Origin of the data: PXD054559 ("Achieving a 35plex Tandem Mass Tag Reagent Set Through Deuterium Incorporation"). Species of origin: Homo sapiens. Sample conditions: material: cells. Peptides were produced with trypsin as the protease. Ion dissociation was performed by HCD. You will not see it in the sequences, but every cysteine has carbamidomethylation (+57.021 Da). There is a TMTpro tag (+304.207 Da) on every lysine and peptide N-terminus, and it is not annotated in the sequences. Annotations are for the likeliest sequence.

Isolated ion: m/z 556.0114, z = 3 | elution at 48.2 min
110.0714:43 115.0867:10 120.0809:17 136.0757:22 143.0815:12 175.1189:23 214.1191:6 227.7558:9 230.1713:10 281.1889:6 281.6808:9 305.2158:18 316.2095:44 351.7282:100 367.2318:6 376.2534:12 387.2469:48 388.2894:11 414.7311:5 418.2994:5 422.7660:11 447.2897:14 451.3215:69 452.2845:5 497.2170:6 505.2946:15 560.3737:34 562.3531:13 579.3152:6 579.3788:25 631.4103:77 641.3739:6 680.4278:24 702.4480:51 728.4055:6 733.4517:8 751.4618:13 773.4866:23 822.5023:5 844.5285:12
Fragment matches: 115.0867 -> internal AA-CO; 143.0815 -> internal AA; 214.1191 -> internal AAA; 281.6808 -> y2-NH3++; 305.2158 -> cleaved tag; 367.2318 -> y4-H2O++; 376.2534 -> b1; 447.2897 -> b2; 451.3215 -> y1; 560.3737 -> b3; 562.3531 -> y2-NH3; 579.3788 -> y2; 631.4103 -> b4; 680.4278 -> y3; 702.4480 -> b5; 733.4517 -> y4-H2O; 751.4618 -> y4; 773.4866 -> b6; 822.5023 -> y5; 844.5285 -> b7
Peptide candidates:
* AALAAAAAATQK: very strong
Elemental formula: C61[13C]14H130N16[15N]4O21
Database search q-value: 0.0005
Precursor neutral mass: 1665.012 Da
Peptide ends: one end was not made by the enzyme
Stretches of unproven order: none